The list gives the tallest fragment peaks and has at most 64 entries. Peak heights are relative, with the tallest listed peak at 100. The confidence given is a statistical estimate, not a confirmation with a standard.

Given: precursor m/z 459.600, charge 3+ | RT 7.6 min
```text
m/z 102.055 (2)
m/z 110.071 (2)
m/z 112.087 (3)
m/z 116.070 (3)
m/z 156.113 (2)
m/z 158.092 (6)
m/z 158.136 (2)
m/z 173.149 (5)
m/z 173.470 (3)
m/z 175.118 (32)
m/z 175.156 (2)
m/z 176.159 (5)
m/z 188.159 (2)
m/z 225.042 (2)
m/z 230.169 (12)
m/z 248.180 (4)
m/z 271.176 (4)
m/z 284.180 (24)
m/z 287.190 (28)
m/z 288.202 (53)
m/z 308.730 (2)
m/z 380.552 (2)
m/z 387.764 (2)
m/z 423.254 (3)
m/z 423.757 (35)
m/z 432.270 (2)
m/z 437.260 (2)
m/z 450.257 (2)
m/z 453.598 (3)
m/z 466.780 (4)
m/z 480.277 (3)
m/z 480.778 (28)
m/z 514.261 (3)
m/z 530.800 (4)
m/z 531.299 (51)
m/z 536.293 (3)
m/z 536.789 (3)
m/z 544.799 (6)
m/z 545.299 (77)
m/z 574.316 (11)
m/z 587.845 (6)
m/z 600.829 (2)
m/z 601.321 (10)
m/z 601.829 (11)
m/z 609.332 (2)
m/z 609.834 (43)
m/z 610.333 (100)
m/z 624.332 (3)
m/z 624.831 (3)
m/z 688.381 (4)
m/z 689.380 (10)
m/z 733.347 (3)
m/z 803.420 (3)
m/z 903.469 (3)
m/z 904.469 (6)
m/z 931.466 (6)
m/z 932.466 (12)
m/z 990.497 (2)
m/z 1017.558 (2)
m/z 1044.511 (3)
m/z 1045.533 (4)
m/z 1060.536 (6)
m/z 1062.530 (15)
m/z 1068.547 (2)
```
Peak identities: 175.12 (y1); 288.20 (y2); 733.35 (y6); 287.19 (b1); 423.76 (b4++); 480.78 (b5++); 545.30 (b6++); 158.09 (y1-NH3); 271.18 (y2-NH3); 514.26 (y4-NH3); 536.29 (b6-H2O++); 536.79 (b6-NH3++); 453.60 (p-H2O+++); 102.06 (Imm-E); 112.09 (Imm-R-NH3); 230.17 (tag ion)
Candidate peptides:
- [+229.1629]-GK[+229.1629]SDNEIR - 99%
Modified residues: a TMT 6/10/11-plex tag on the N-terminus and a TMT 6/10/11-plex tag on K2
Intensity explained: 42%
Bonds covered: 6 of 7
From protein: Glutamate dehydrogenase (CTHT_0027970, G0S7F6)
Protein positions: 123-130
Taxon: Chaetomium thermophilum
Order not fixed by the main ion series: S3-D4

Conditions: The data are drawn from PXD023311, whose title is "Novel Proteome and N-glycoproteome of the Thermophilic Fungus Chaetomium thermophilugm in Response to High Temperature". Sample from Thermochaetoides thermophila. Conditions of this sample: strain: CGMCC 3.17990; material: mycelium; medium: CCM medium; time: 3 days growth; temperature: 30, 50 and 55 °C mixed in one TMT set; fraction: 14. Protease used: trypsin. Mass spectrometer Q Exactive Plus, fragmentation HCD.